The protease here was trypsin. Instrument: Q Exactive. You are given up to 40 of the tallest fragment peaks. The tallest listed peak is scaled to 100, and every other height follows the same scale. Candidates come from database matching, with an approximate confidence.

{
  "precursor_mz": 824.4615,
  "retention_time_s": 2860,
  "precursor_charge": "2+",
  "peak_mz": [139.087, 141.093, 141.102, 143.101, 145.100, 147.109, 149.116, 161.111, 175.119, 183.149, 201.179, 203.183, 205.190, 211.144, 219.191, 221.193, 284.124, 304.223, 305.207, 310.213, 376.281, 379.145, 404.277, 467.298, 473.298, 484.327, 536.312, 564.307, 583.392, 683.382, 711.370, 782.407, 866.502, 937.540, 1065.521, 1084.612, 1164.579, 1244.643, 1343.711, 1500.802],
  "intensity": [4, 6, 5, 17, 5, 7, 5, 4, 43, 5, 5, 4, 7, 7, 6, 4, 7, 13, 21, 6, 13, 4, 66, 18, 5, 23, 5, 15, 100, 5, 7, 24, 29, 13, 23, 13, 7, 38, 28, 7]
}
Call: [iTRAQ8plex]-VC[Carbamidomethyl]FAPADVPLVR
Confidence: 99%
Could also be: none in contention
PTMs: an iTRAQ 8-plex tag on the N-terminus and carbamidomethylation on C2 | Elemental formula: C68[13C]7H122N19[15N]O19S | Theoretical neutral mass: 1646.9121 Da | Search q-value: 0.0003 | Organism: Ctenopharyngodon idella | Observed mass: 1646.908 Da | Residues whose order the peaks leave open: P5-D7, P9-V11
Peak labels: 175.119 y(1)+, 484.327 y(4)+, 583.392 y(5)+, 866.502 y(8)+, 937.540 y(9)+, 1084.612 y(10)+, 1244.643 y(11)+, 404.277 b(1)+, 564.307 b(2)+, 711.370 b(3)+, 782.407 b(4)+, 1065.521 b(7)+, 1164.579 b(8)+, 467.298 y(4)-NH3+, 376.281 a(1)+, 536.312 a(2)+, 683.382 a(3)+, 183.149 int. PL-CO, 211.144 int. PL, 284.124 int. PAD, 310.213 int. VPL